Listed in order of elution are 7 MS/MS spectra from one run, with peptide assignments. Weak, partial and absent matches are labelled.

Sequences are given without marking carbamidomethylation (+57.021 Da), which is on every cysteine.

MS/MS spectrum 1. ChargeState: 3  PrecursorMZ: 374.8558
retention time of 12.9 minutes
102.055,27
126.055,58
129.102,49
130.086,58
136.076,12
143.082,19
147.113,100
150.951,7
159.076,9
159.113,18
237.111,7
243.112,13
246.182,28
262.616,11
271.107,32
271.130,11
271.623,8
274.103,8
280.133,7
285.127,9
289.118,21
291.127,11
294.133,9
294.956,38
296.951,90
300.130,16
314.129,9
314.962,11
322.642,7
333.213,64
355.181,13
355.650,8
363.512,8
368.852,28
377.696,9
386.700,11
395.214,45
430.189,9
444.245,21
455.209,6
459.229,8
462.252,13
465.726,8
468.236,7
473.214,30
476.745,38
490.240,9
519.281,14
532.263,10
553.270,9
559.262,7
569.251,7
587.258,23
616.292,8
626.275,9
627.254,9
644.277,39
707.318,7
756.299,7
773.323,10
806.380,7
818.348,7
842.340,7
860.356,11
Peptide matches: {"[Acetyl]-QYRNGESVK": 0.99}
Error: -0.9 ppm
Explained peaks: 102.055 [imm E] | 129.102 [y1-H2O] | 130.086 [y1-NH3] | 136.076 [imm Y] | 143.082 [a1] | 147.113 [y1] | 237.111 [b3-NH3++] | 246.182 [y2] | 274.103 [int GES] | 294.133 [b4-NH3++] | 322.642 [b5-NH3++] | 333.213 [y3] | 368.852 [parent-H2O+++] | 386.700 [y7-NH3++] | 395.214 [y7++] | 430.189 [b7-H2O++] | 444.245 [y4-H2O] | 462.252 [y4] | 468.236 [y8-NH3++] | 473.214 [b3-NH3] | 476.745 [y8++] | 490.240 [b3] | 519.281 [y5] | 587.258 [b4-NH3] | 616.292 [y6-NH3] | 644.277 [b5-NH3] | 773.323 [b6-NH3] | 860.356 [b7-NH3]

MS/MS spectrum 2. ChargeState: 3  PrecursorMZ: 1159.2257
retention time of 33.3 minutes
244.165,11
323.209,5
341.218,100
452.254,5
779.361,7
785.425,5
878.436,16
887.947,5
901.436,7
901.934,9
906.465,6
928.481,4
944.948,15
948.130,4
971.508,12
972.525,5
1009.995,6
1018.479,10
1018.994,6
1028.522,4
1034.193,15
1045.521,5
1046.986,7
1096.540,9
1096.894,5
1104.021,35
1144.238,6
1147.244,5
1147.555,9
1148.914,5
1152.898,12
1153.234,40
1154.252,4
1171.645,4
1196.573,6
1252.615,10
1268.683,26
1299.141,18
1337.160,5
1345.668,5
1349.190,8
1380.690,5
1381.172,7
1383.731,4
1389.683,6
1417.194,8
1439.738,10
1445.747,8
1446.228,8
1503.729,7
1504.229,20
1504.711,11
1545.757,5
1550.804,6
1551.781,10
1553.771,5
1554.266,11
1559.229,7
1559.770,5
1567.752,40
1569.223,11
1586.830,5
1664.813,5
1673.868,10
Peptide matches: {"STGEPLGHVPARMETTHSFGNPSISVSTQQPPK selected as M+1": 0.90}
Explained peaks: 244.165 [y2] | 323.209 [y3-H2O] | 341.218 [y3] | 452.254 [y4-NH3] | 779.361 [b8] | 785.425 [y7] | 878.436 [b9] | 901.436 [b17++] | 901.934 [b17++ M+1] | 944.948 [b18++] | 971.508 [y9] | 1018.479 [b19++] | 1028.522 [b11-H2O] | 1046.986 [b20++] | 1104.021 [b21++] | 1152.898 [parent-H2O+++] | 1153.234 [parent-NH3+++] | 1171.645 [y11] | 1252.615 [b24++] | 1268.683 [y12] | 1299.141 [y24++] | 1337.160 [b26-NH3++] | 1345.668 [b26++] | 1417.194 [y26++] | 1439.738 [y14] | 1503.729 [b29++] | 1504.229 [b29++ M+1] | 1545.757 [b15-H2O] | 1550.804 [y29++] | 1559.229 [b30-NH3++] | 1567.752 [b30++] | 1586.830 [y15] | 1664.813 [b16] | 1673.868 [y16]

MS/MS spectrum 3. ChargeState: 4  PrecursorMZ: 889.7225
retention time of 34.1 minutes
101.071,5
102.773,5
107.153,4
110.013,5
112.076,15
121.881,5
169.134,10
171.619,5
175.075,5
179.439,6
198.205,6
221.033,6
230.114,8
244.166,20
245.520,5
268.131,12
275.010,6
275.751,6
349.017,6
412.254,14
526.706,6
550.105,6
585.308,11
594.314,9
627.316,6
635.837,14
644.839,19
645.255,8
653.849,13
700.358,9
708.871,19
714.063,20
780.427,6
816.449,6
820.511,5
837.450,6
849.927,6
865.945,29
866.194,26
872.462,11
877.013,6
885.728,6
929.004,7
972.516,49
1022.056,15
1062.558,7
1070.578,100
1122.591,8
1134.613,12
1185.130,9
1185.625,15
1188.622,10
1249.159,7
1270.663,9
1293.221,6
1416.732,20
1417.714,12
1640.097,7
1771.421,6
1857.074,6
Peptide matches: {"[Acetyl]-PQVQLHVQSQTQPVSLANTQPRGPPASSPAPAPK": 0.90}
Error: +0.4 ppm
Explained peaks: 101.071 [imm Q] | 112.076 [a1] | 230.114 [int QT] | 244.166 [y2] | 268.131 [b2] | 412.254 [y4] | 585.308 [b10-H2O++] | 594.314 [b10++] | 635.837 [b11-H2O++] | 644.839 [b11++] | 700.358 [b12-NH3++] | 708.871 [b12++] | 714.063 [y22+++] | 872.462 [y18++] | 929.004 [y19++] | 972.516 [b8] | 1022.056 [y21++] | 1070.578 [y22++] | 1134.613 [y23++] | 1185.130 [y24++] | 1185.625 [y24++ M+1] | 1249.159 [y25++] | 1270.663 [b11-H2O] | 1416.732 [b12]

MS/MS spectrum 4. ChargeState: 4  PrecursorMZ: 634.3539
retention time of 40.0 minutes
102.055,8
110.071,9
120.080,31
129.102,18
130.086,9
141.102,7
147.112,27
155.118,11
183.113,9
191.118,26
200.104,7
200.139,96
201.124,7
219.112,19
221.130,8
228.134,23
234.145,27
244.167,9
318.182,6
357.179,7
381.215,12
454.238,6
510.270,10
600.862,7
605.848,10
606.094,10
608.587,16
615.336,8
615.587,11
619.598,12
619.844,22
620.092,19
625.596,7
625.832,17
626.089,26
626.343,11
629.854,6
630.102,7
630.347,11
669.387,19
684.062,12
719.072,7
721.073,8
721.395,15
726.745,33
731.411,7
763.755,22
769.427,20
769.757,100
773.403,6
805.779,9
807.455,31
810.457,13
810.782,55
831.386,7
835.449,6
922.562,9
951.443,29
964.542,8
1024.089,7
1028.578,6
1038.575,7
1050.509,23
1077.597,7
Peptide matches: {"NLEQLRLSQNHISRIPPGVFSK selected as M+1": 0.50, "NLEQLRLSQN[Deamidated]HISRIPPGVFSK": 0.25, "NLEQLRLSQ[Deamidated]NHISRIPPGVFSK": 0.10, "NLEQ[Deamidated]LRLSQNHISRIPPGVFSK": 0.05}
Explained peaks under the best match: 102.055 [imm E] | 110.071 [imm H] | 120.080 [imm F] | 129.102 [y1-H2O] | 130.086 [y1-NH3] | 147.112 [y1] | 200.139 [a2] | 228.134 [b2] | 234.145 [y2] | 357.179 [b3] | 381.215 [y3] | 600.862 [y11++] | 629.854 [parent-NH3++++] | 630.102 [parent-NH3++++ M+1] | 630.347 [parent-NH3++++ M+2] | 669.387 [y12++] | 731.411 [y7] | 769.427 [y20+++] | 769.757 [y20+++ M+1]

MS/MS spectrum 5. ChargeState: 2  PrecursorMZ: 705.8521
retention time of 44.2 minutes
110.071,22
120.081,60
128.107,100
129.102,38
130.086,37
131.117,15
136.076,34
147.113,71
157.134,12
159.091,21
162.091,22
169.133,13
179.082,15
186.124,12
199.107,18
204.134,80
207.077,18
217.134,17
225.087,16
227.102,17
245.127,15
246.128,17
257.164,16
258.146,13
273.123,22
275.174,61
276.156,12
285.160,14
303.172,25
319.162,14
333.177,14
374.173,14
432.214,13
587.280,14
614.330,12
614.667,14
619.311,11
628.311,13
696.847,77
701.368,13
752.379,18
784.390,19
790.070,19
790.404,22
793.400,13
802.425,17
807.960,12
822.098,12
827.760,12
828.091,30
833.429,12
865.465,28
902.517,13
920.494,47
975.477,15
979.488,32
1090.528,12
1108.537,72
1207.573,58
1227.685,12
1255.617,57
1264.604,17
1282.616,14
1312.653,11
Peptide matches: {"[Acetyl]-LFENLRNYDGK": 0.99}
Error: -3.0 ppm
Explained peaks: 120.081 [imm F] | 128.107 [a1] | 129.102 [y1-H2O] | 130.086 [y1-NH3] | 136.076 [imm Y] | 147.113 [y1] | 186.124 [y2-H2O] | 204.134 [y2] | 275.174 [a2] | 285.160 [b2-H2O] | 303.172 [b2] | 319.162 [y3] | 432.214 [b3] | 619.311 [y10-H2O++] | 628.311 [y10++] | 696.847 [parent-H2O++] | 752.379 [y6] | 865.465 [y7] | 979.488 [y8] | 1090.528 [y9-H2O] | 1108.537 [y9] | 1207.573 [b9] | 1255.617 [y10] | 1264.604 [b10]

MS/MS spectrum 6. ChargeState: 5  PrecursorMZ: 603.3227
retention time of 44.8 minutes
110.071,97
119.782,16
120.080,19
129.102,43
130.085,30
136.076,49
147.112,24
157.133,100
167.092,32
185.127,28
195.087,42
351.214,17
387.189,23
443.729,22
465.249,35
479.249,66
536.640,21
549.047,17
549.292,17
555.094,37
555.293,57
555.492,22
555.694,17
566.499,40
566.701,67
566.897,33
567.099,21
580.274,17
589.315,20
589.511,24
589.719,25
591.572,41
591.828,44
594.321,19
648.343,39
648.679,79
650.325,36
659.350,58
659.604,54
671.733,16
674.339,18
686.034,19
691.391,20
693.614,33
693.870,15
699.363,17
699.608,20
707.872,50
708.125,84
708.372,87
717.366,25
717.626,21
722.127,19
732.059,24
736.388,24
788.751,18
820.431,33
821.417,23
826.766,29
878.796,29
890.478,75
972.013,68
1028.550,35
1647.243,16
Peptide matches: {"ALGHGVDLGHIYGDNLERQYQLRLFK": 0.90}
Error: +1.4 ppm
Explained peaks: 110.071 [imm H] | 120.080 [imm F] | 129.102 [y1-H2O] | 130.085 [y1-NH3] | 136.076 [imm Y] | 147.112 [y1] | 157.133 [a2] | 185.127 [b2] | 479.249 [b10++] | 536.640 [y12+++] | 555.094 [y23^5] | 555.293 [y23^5 M+1] | 555.492 [y23^5 M+2] | 555.694 [y23^5 M+3] | 566.499 [y24^5] | 566.701 [y24^5 M+1] | 566.897 [y24^5 M+2] | 567.099 [y24^5 M+3] | 648.343 [y15+++] | 648.679 [y15+++ M+1] | 650.325 [b7] | 686.034 [y16+++] | 820.431 [b9] | 826.766 [y20+++] | 878.796 [y22+++] | 890.478 [y14++] | 972.013 [y15++] | 1028.550 [y16++]

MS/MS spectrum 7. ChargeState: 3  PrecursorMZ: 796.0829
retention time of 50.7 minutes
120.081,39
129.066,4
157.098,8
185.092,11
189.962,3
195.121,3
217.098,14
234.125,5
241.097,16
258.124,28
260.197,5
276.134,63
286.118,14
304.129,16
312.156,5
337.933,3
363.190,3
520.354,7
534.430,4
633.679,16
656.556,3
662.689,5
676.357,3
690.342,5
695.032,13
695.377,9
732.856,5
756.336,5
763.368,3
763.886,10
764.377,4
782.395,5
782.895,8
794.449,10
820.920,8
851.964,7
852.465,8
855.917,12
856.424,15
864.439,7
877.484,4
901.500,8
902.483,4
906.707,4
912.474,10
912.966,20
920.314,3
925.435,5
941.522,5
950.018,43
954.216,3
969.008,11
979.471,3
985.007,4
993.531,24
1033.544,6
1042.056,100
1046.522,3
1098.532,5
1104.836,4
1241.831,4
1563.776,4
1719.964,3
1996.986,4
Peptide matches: {"[Acetyl]-NFPSPVDAAFRQGHNSVFLIK": 0.90}
Error: +1.6 ppm
Explained peaks: 120.081 [imm F] | 129.066 [a1] | 157.098 [int PS-CO] | 185.092 [int PS] | 260.197 [y2] | 276.134 [a2] | 286.118 [b2-H2O] | 304.129 [b2] | 312.156 [int PVD] | 520.354 [y4] | 662.689 [y18+++] | 794.449 [y14++] | 851.964 [y15++] | 852.465 [y15++ M+1] | 901.500 [y16++] | 925.435 [b17-NH3++] | 950.018 [y17++] | 985.007 [y18-NH3++] | 993.531 [y18++] | 1033.544 [y19-NH3++] | 1042.056 [y19++]

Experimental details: Origin (species): Homo sapiens. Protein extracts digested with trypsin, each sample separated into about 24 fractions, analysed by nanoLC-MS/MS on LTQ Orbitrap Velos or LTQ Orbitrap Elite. Peptides were generated by digestion with trypsin. Fragment ions were generated by HCD.